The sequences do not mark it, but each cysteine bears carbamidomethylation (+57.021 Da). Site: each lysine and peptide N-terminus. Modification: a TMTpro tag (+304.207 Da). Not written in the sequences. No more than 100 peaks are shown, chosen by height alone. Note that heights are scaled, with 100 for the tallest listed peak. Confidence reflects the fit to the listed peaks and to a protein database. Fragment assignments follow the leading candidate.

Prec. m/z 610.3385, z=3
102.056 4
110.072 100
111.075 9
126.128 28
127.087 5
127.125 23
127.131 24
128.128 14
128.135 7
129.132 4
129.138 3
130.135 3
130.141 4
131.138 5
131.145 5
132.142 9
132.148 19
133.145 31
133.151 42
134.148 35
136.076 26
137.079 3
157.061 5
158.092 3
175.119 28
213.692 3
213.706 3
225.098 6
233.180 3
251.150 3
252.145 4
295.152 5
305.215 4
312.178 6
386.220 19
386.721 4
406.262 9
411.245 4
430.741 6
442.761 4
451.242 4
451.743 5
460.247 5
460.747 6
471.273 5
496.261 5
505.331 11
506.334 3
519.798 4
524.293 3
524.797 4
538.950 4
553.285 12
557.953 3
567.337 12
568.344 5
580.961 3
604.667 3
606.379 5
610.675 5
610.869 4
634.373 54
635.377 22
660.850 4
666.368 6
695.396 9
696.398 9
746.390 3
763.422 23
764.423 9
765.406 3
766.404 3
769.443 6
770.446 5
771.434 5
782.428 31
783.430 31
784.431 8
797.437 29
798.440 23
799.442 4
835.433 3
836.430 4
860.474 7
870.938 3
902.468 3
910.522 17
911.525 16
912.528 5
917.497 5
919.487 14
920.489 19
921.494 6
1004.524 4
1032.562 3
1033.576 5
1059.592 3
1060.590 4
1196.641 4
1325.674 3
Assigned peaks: [(102.056, "immonium E"), (110.072, "immonium H"), (111.075, "immonium H isotope"), (126.128, "reporter ion"), (127.125, "reporter ion"), (127.131, "reporter ion"), (128.128, "reporter ion"), (128.135, "reporter ion"), (129.132, "reporter ion"), (129.138, "reporter ion"), (130.135, "reporter ion"), (130.141, "reporter ion"), (131.138, "reporter ion"), (131.145, "reporter ion"), (132.142, "reporter ion"), (132.148, "reporter ion"), (133.145, "reporter ion"), (133.151, "reporter ion"), (134.148, "reporter ion"), (136.076, "immonium Y"), (137.079, "immonium Y isotope"), (158.092, "y1-NH3"), (175.119, "y1"), (225.098, "int(HS)"), (251.150, "int(LH)"), (295.152, "y2-NH3"), (305.215, "whole tag"), (312.178, "y2"), (406.262, "b1"), (411.245, "y3"), (451.242, "y8-H2O++"), (460.247, "y8++"), (460.747, "y8++ isotope"), (505.331, "b2"), (506.334, "b2 isotope"), (524.293, "b6++"), (524.797, "b6++ isotope"), (567.337, "y5"), (568.344, "y5 isotope"), (604.667, "prec-NH3+++"), (606.379, "a3"), (634.373, "b3"), (635.377, "b3 isotope"), (695.396, "y6"), (765.406, "y7-NH3"), (766.404, "y7-NH3 isotope"), (769.443, "a4"), (770.446, "a4 isotope"), (782.428, "y7"), (783.430, "y7 isotope"), (784.431, "y7 2nd isotope"), (797.437, "b4"), (798.440, "b4 isotope"), (799.442, "b4 2nd isotope"), (902.468, "y8-NH3"), (910.522, "b5"), (911.525, "b5 isotope"), (912.528, "b5 2nd isotope"), (919.487, "y8"), (1032.562, "y9")]
What it could be:
1) TVEYLHSQGVVHR (confident, 99%)
PTMs: only the fixed ones | Molecular formula: C75[13C]7H130N22[15N]2O23 | Calculated mass: 1827.9916 Da | Precursor error: +1.1 ppm | Intensity explained: 78% | Bonds covered: 11 of 12 | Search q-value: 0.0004 | Source protein: Ribosomal protein S6 kinase alpha-1 (RPS6KA1, Q15418) | Location: 522-534 | Protein's organism: Homo sapiens | Precursor neutral mass: 1827.994 Da | Residues whose order the peaks leave open: G9-V10

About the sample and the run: Source species: Homo sapiens. Recorded for this sample: material: cells; health: childhood B cell precursor acute lymphoblastic leukemia; extract: soluble protein after heat treatment; fraction: 55. Peptides were produced with trypsin as the protease. How were the spectra acquired? On Q Exactive HF, using HCD.